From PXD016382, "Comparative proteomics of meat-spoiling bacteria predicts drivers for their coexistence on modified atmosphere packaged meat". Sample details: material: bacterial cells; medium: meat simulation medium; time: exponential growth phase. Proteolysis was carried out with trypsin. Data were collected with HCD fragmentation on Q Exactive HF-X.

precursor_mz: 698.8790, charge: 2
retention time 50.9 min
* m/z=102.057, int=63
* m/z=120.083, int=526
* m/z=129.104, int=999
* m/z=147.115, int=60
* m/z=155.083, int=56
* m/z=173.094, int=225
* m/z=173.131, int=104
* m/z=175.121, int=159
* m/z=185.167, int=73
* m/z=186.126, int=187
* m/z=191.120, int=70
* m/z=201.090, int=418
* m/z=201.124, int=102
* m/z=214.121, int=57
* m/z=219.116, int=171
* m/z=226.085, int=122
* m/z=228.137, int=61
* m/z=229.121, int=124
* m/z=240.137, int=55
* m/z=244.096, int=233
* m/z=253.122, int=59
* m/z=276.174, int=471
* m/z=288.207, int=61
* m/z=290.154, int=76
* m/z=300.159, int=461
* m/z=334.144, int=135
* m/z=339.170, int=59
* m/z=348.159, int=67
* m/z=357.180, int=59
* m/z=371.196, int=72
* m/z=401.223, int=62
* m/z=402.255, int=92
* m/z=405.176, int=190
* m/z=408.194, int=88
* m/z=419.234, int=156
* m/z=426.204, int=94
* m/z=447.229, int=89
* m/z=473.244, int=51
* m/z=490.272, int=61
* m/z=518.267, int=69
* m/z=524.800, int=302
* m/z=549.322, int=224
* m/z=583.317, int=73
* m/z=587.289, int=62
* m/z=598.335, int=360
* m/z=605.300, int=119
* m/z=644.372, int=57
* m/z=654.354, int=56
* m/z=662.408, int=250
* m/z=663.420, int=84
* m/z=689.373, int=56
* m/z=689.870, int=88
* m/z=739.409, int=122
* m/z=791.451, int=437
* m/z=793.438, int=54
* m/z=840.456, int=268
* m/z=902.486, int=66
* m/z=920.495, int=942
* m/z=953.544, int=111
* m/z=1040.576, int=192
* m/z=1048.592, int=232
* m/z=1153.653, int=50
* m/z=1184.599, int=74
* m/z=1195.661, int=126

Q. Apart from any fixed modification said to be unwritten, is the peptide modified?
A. Negative.

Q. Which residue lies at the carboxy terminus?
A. That is lysine (K).

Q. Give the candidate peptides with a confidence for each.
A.
1. ENLSITGVTTSFK, firm, 99%

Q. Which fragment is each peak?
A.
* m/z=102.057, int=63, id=a1
* m/z=120.083, int=526, id=immonium F
* m/z=129.104, int=999, id=y1-H2O
* m/z=147.115, int=60, id=y1
* m/z=155.083, int=56, id=none
* m/z=173.094, int=225, id=none
* m/z=173.131, int=104, id=none
* m/z=175.121, int=159, id=none
* m/z=185.167, int=73, id=none
* m/z=186.126, int=187, id=none
* m/z=191.120, int=70, id=none
* m/z=201.090, int=418, id=none
* m/z=201.124, int=102, id=none
* m/z=214.121, int=57, id=none
* m/z=219.116, int=171, id=none
* m/z=226.085, int=122, id=b2-H2O
* m/z=228.137, int=61, id=none
* m/z=229.121, int=124, id=none
* m/z=240.137, int=55, id=none
* m/z=244.096, int=233, id=b2
* m/z=253.122, int=59, id=none
* m/z=276.174, int=471, id=y2-H2O
* m/z=288.207, int=61, id=none
* m/z=290.154, int=76, id=none
* m/z=300.159, int=461, id=none
* m/z=334.144, int=135, id=none
* m/z=339.170, int=59, id=b3-H2O
* m/z=348.159, int=67, id=none
* m/z=357.180, int=59, id=b3
* m/z=371.196, int=72, id=none
* m/z=401.223, int=62, id=none
* m/z=402.255, int=92, id=none
* m/z=405.176, int=190, id=none
* m/z=408.194, int=88, id=none
* m/z=419.234, int=156, id=none
* m/z=426.204, int=94, id=b4-H2O
* m/z=447.229, int=89, id=none
* m/z=473.244, int=51, id=none
* m/z=490.272, int=61, id=none
* m/z=518.267, int=69, id=none
* m/z=524.800, int=302, id=none
* m/z=549.322, int=224, id=none
* m/z=583.317, int=73, id=y5
* m/z=587.289, int=62, id=none
* m/z=598.335, int=360, id=none
* m/z=605.300, int=119, id=none
* m/z=644.372, int=57, id=none
* m/z=654.354, int=56, id=none
* m/z=662.408, int=250, id=none
* m/z=663.420, int=84, id=none
* m/z=689.373, int=56, id=none
* m/z=689.870, int=88, id=precursor-H2O²⁺
* m/z=739.409, int=122, id=y7
* m/z=791.451, int=437, id=none
* m/z=793.438, int=54, id=none
* m/z=840.456, int=268, id=y8
* m/z=902.486, int=66, id=none
* m/z=920.495, int=942, id=none
* m/z=953.544, int=111, id=y9
* m/z=1040.576, int=192, id=y10
* m/z=1048.592, int=232, id=none
* m/z=1153.653, int=50, id=y11
* m/z=1184.599, int=74, id=none
* m/z=1195.661, int=126, id=none